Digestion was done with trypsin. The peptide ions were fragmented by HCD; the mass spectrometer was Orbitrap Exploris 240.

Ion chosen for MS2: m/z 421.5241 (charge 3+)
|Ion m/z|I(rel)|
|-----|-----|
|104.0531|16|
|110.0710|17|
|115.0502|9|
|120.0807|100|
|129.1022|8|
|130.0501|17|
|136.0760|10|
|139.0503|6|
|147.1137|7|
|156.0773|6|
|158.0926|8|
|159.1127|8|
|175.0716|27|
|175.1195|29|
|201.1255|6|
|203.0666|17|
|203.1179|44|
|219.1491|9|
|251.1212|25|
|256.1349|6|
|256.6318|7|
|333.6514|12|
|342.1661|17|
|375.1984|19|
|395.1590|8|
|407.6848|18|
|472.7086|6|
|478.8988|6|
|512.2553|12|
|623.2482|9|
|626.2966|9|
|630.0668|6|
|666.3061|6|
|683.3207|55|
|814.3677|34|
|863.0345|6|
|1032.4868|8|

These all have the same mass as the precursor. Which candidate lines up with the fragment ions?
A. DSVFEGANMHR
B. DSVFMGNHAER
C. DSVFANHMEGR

B, peptide DSVFMGNHAER. Matched b and y ions per candidate: 4 for A, 10 for B and 4 for C.

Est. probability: 0.99
Peak annotations:
- imm(M), 104.0531
- imm(H), 110.0710
- imm(F), 120.0807
- y1-NH3, 158.0926
- a2, 175.0716
- y1, 175.1195
- b2, 203.0666
- y4++, 256.6318
- y6-NH3++, 333.6514
- y6++, 342.1661
- y3, 375.1984
- y7++, 407.6848
- y8-NH3++, 472.7086
- y4, 512.2553
- y5, 626.2966
- y6-NH3, 666.3061
- y6, 683.3207
- y7, 814.3677